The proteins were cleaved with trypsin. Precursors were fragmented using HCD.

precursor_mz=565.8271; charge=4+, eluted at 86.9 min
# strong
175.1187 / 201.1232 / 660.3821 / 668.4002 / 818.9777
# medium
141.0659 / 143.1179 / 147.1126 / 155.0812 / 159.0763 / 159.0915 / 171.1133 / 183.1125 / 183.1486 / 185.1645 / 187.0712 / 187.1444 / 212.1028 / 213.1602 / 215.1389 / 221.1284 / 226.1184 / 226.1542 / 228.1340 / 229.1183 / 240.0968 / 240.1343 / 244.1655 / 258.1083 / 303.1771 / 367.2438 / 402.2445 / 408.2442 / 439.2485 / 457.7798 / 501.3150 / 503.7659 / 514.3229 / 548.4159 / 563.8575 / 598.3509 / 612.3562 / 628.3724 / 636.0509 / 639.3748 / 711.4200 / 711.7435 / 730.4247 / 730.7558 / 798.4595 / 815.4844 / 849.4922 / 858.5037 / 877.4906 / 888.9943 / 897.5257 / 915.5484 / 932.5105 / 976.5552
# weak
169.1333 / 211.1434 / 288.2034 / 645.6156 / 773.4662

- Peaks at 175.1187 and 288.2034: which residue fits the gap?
  The gap amounts to 113.0847; the matching residue is leucine or isoleucine (L/I) at residue mass 113.0841.

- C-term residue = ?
  Arginine, R.

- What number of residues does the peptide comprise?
  Length: 22 residues.

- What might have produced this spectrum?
  AGEPLRPGVGAEVLVSVGQRLR
Chance of being right: 0.99
Alternative assignments: none

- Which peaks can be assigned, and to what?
  int PG = 155.0812, int GE-CO = 159.0763, y1 = 175.1187, int PL-CO = 183.1486, int VL-CO = 185.1645, int GE = 187.0712, int EV-CO = 201.1232, int PL = 211.1434, int VL = 213.1602, int VGA = 228.1340, int EV = 229.1183, b3-H2O = 240.0968, b3 = 258.1083, y2 = 288.2034, int PLR = 367.2438, y7++ = 408.2442, b9++ = 439.2485, y8++ = 457.7798, y9++ = 514.3229, y10++ = 563.8575, y17+++ = 598.3509, y5-NH3 = 612.3562, y11++ = 628.3724, y18+++ = 636.0509, y19+++ = 668.4002, y20+++ = 711.4200, y21+++ = 730.4247, y21+++ isotope = 730.7558, y7-NH3 = 798.4595, y7 = 815.4844, y16++ = 818.9777, a9 = 849.4922, b9 = 877.4906, y8-NH3 = 897.5257

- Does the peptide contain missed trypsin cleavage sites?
  The enzyme failed to cut after R20, giving a count of 1.